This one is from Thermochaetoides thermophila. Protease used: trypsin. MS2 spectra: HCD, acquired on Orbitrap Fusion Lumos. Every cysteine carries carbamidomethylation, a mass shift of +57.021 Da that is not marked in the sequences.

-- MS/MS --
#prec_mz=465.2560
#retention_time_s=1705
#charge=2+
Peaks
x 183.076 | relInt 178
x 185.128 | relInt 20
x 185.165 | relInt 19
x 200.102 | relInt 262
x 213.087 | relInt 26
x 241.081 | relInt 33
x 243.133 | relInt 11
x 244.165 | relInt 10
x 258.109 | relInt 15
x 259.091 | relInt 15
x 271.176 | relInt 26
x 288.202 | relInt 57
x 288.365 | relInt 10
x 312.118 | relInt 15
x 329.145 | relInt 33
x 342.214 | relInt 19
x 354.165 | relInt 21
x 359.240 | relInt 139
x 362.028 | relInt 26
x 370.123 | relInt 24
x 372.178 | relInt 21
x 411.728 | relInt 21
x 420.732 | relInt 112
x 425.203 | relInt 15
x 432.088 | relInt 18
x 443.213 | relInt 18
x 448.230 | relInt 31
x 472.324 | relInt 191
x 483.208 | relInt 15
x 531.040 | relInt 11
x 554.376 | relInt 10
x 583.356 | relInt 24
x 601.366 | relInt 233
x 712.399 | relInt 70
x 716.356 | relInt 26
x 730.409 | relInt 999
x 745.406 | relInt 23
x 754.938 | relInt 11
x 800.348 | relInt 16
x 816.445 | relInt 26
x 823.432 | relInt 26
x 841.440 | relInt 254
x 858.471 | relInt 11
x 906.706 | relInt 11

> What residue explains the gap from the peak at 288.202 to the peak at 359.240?
The spacing comes out at 71.038. That corresponds to alanine (A), residue mass 71.037.

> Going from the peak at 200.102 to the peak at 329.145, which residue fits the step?
For a gap of 129.043, the match is glutamate (E), with residue mass 129.043.

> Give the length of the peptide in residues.
The peptide is 8 residues long.

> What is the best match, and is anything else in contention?
AQEELAIR, firm, 99%

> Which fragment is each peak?
mz,ion
183.076,b2-NH3
185.128,internal-LA
200.102,b2
241.081,internal-EE-H2O
243.133,internal-EL
258.109,internal-QE
259.091,internal-EE
271.176,y2-NH3
288.202,y2
312.118,b3-NH3
329.145,b3
342.214,y3-NH3
354.165,internal-EEL-H2O
359.240,y3
372.178,internal-EEL
420.732,y7-H2O++
443.213,internal-EELA
472.324,y4
583.356,y5-H2O
601.366,y5
712.399,y6-H2O
730.409,y6
841.440,y7-NH3
858.471,y7

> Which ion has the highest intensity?
What appears at m/z 730.409 is y6, namely the last 6 residues (EELAIR), charge 1+.

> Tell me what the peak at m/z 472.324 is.
The ion y4 gives the peak at m/z 472.324; it corresponds to the last 4 residues (LAIR), charge 1+.